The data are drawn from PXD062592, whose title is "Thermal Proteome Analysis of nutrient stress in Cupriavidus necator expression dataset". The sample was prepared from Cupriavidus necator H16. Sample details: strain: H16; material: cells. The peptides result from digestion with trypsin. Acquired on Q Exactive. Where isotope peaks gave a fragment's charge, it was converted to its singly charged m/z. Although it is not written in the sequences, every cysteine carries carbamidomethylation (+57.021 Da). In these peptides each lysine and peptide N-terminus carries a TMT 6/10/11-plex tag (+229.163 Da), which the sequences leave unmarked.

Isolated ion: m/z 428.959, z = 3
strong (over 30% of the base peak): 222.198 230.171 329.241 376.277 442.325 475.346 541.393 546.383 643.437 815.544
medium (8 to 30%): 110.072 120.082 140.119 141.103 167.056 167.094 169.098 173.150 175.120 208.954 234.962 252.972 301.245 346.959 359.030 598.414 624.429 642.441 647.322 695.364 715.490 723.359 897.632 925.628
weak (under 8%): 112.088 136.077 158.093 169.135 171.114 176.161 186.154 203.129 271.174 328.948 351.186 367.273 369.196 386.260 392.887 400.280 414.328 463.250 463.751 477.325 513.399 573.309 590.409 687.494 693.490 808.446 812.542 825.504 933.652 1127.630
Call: VIVTPAVK
Reliability: 99%
Theoretical neutral mass: 1283.8583 Da
Backbone bonds with an ion: 7 of 7
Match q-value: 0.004
Taxon: Cupriavidus necator
Fragment annotation: int(PA-CO) (141.103), int(PA) (169.098), int(AV) (171.114), whole tag (230.171), a1 (301.245), b1 (329.241), y1 (376.277), a2 (414.328), b2 (442.325), y2 (475.346), a3 (513.399), b3 (541.393), y3 (546.383), b4-H2O (624.429), b4 (642.441), y4 (643.437)